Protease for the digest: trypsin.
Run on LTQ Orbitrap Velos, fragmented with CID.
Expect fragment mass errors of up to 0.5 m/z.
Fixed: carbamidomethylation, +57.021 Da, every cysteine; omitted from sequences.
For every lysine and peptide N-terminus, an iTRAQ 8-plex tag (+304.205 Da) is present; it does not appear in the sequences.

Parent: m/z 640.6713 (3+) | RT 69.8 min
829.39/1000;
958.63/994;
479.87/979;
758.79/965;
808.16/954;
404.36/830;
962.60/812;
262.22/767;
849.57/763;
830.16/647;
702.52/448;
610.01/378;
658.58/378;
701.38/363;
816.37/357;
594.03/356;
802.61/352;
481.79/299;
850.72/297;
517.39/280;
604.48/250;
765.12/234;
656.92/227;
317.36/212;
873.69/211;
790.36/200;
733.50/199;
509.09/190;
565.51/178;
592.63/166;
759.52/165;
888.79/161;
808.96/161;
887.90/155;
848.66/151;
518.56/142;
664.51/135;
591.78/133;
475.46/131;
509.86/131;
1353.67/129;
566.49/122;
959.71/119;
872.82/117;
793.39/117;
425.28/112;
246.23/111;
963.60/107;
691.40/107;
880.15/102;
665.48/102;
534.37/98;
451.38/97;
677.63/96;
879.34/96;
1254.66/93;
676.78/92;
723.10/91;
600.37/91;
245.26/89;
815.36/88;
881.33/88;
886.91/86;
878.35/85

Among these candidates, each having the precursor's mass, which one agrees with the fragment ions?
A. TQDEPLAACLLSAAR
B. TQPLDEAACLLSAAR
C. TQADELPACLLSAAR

The answer is C, TQADELPACLLSAAR. Ion types: b and y; matched: 6 for A, 6 for B and 12 for C.

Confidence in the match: fairly high
Fragment annotation: 246.23 [y_2], 317.36 [y_3], 404.36 [y_4], 479.87 [y_9++], 517.39 [y_5], 534.37 [b_2], 658.58 [y_12++], 702.52 [b_10++ or b_4-H2O], 802.61 [b_12++], 849.57 [b_5], 850.72 [b_5 isotope], 873.69 [b_14++], 958.63 [y_9], 959.71 [y_9 isotope], 962.60 [b_6], 963.60 [b_6 isotope]